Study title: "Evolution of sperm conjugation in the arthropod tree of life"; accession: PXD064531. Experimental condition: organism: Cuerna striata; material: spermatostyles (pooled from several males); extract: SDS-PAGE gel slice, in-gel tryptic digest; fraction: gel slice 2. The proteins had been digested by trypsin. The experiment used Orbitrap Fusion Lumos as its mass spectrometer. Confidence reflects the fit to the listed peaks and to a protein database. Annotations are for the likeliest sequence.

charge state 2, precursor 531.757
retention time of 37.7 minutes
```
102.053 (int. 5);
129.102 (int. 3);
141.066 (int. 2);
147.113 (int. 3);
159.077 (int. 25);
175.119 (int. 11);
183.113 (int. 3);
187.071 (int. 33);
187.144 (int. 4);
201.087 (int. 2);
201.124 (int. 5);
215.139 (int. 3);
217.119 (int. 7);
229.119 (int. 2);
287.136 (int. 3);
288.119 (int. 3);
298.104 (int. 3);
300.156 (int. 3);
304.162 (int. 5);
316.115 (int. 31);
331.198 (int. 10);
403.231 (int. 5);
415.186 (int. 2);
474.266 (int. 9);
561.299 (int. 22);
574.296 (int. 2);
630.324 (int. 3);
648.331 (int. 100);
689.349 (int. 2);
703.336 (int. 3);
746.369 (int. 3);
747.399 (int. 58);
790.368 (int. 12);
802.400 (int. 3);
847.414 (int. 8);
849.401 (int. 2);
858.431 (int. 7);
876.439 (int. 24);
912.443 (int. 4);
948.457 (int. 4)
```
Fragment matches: {"175.119": "y1", "304.162": "y2", "403.231": "y3", "474.266": "y4", "561.299": "y5", "648.331": "y6", "747.399": "y7", "876.439": "y8", "187.071": "b2", "316.115": "b3", "415.186": "b4", "287.136": "y2-NH3", "630.324": "y6-H2O", "858.431": "y8-H2O", "298.104": "b3-H2O", "159.077": "a2", "288.119": "a3", "201.087": "int AE", "201.124": "int EV-CO", "229.119": "int EV", "300.156": "int AEV"}
Hits:
- DAEVSSAVER [almost certain, 99%]
Modifications: none | Matched intensity: 81% | Residues the ladder does not order: D1-A2